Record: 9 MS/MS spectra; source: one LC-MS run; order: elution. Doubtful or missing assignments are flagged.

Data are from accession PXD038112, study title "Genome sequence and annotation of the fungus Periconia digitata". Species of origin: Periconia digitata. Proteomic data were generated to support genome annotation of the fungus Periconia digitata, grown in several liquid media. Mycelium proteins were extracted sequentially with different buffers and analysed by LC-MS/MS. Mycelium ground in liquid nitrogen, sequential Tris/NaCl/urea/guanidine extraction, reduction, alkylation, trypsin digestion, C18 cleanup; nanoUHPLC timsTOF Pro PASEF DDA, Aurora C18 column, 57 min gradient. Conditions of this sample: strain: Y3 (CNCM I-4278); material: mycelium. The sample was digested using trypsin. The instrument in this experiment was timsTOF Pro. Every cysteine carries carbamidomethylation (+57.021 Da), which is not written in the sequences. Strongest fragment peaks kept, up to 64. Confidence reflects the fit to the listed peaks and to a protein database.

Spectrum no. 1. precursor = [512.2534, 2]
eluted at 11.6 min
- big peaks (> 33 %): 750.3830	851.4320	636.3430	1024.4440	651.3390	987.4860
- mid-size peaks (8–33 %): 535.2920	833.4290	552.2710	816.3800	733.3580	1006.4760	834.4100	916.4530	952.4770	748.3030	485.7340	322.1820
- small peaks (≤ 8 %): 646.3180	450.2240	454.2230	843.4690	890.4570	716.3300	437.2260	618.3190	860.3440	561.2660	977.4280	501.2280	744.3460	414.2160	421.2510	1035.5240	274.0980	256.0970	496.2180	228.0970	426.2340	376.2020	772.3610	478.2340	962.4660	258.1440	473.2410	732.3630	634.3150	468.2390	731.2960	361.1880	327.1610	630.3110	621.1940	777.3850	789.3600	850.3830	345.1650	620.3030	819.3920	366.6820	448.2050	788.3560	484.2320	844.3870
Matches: {"ATTNTNVFR": "90%"}
Error: -21.7 ppm
Bonds covered: 7 of 8
Peak annotations: 322.1820 is y2, 421.2510 is y3, 535.2920 is y4, 618.3190 is y5-H2O, 636.3430 is y5, 732.3630 is y6-H2O, 733.3580 is y6-NH3, 750.3830 is y6, 833.4290 is y7-H2O, 834.4100 is y7-NH3, 851.4320 is y7, 952.4770 is y8

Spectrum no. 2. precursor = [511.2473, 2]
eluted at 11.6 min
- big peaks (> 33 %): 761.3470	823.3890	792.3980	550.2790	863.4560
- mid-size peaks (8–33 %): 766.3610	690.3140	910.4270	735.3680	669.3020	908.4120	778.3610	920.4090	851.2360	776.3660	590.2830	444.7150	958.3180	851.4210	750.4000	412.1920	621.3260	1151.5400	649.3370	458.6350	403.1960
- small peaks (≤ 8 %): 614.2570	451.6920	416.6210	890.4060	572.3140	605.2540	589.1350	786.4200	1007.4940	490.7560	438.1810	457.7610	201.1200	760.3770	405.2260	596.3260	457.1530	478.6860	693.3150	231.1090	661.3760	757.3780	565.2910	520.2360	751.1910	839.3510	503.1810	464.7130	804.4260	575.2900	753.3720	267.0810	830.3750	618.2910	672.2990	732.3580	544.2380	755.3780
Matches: {"LFADNQSAR": "85%"}
Error: -18.4 ppm
Bonds covered: 5 of 8
Peak annotations: 544.2380 is b5-NH3, 575.2900 is y5, 672.2990 is b6-NH3, 690.3140 is y6, 761.3470 is y7, 776.3660 is b7, 830.3750 is b8-NH3, 890.4060 is y8-H2O, 908.4120 is y8

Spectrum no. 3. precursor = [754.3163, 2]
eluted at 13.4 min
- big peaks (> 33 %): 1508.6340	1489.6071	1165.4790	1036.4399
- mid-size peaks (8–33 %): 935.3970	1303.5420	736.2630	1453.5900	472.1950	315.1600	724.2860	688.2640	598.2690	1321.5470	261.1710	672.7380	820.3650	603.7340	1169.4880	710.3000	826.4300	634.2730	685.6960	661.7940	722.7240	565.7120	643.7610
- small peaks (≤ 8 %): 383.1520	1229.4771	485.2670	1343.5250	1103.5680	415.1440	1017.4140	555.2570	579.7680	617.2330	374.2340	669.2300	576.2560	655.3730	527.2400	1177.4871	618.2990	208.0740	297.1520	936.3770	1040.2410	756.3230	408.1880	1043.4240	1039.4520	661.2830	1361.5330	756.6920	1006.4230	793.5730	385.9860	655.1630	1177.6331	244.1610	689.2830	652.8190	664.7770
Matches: {"ADGVETDSDDELNK": "99%"}
Error: -9.4 ppm
Bonds covered: 8 of 13
Peak annotations: 374.2340 is y3, 472.1950 is b5, 485.2670 is y4-H2O, 618.2990 is y5, 661.2830 is y12++, 688.2640 is b7, 710.3000 is y13-NH3++, 820.3650 is y7, 935.3970 is y8, 1036.4399 is y9, 1165.4790 is y10, 1229.4771 is b12-H2O, 1303.5420 is y12-H2O, 1321.5470 is y12, 1343.5250 is b13-H2O, 1361.5330 is b13

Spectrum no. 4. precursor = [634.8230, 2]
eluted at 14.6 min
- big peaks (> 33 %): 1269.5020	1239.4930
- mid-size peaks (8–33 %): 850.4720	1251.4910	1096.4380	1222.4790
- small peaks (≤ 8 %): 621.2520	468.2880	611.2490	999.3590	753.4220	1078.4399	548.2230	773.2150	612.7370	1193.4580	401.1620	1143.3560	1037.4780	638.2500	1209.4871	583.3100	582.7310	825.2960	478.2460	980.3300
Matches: {"ESTTPPSPVPTR": "60%"}
Peak annotations: 401.1620 is b4-H2O, 753.4220 is y7, 850.4720 is y8

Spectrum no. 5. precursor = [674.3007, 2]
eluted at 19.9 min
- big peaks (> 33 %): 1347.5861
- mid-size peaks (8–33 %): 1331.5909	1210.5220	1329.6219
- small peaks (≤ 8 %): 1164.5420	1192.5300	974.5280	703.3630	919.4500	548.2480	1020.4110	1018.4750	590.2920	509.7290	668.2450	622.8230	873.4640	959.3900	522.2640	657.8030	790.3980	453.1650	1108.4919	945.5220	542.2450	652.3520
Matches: unassigned

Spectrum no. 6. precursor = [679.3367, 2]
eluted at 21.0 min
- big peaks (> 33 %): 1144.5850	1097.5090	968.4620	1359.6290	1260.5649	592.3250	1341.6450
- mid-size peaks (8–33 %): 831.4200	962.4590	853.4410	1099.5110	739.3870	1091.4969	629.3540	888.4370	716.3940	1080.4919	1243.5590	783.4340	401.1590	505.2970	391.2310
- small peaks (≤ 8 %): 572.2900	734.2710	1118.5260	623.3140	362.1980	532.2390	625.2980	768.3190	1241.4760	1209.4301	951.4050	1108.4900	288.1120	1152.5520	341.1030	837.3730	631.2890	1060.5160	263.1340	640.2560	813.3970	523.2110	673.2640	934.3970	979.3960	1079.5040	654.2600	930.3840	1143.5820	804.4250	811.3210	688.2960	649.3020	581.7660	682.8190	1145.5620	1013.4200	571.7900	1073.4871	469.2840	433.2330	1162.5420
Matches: unknown

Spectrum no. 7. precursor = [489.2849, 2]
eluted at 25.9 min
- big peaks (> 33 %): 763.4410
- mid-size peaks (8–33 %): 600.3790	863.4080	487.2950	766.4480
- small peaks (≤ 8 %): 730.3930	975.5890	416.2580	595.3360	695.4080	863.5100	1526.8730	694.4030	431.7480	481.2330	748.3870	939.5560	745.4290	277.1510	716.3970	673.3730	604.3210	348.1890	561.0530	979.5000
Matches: {"TIYLALQR": "90%"}
Error: -15.7 ppm
Bonds covered: 4 of 7
Peak annotations: 348.1890 is internal-YLA, 416.2580 is y3, 487.2950 is y4, 600.3790 is y5, 763.4410 is y6

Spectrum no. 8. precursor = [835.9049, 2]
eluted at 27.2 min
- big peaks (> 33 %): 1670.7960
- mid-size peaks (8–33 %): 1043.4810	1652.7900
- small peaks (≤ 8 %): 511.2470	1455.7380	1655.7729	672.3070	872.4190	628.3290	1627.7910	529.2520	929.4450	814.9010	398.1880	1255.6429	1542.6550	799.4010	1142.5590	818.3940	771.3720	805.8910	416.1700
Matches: not identified

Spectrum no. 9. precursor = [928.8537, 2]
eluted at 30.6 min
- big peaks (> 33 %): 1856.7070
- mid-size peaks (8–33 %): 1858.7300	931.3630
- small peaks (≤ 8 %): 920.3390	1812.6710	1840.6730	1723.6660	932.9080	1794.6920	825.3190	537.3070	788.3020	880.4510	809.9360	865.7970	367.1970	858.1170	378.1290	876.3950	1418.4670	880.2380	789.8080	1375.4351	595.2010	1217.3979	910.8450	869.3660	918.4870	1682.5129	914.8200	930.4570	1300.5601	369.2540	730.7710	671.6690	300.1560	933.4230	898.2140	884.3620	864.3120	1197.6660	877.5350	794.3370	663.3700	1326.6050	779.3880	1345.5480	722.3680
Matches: unassigned